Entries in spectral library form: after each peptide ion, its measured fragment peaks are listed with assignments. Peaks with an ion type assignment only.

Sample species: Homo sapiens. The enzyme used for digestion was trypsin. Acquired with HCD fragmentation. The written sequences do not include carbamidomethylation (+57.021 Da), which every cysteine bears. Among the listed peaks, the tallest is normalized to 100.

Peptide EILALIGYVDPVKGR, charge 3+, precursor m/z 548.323
102.055 12 a1
136.076 59 immonium Y
143.118 58 internal IG-CO
157.133 21 internal LA-CO
171.113 22 internal IG
175.119 19 y1
185.128 38 internal LA
193.097 19 internal GY-CO
197.128 30 internal PV
215.139 97 a2
221.091 21 internal GY
243.134 42 b2
298.211 19 internal ILA
338.207 39 b3-H2O
356.217 12 b3
409.244 17 b4-H2O
495.771 21 y9++
556.356 100 y5
671.380 27 y6
692.403 14 y13-NH3++
770.449 19 y7
990.535 43 y9
Est. probability: 99%

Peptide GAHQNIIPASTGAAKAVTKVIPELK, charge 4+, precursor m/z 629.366
110.071 7 immonium H
129.102 25 y1-H2O
130.086 8 y1-NH3
141.102 17 internal PA-CO
147.113 12 y1
169.097 23 internal PA
227.103 13 internal PE
256.128 8 internal PAS
260.196 28 y2
266.124 9 b3
302.645 12 b6-NH3++
311.158 16 b6++
340.184 8 internal IPE
394.183 7 b4
486.292 64 y4
508.226 27 b5
593.313 14 a6
594.358 16 y18+++
599.374 9 y5
604.283 12 b6-NH3
621.309 100 b6
706.395 6 a7
712.947 12 y14++
734.394 32 b7
763.464 6 y15++
763.963 8 y15++ M+1
806.985 24 y16++
842.508 12 y17++
891.030 66 y18++
927.583 9 y8
1097.690 11 y10
Est. probability: 99%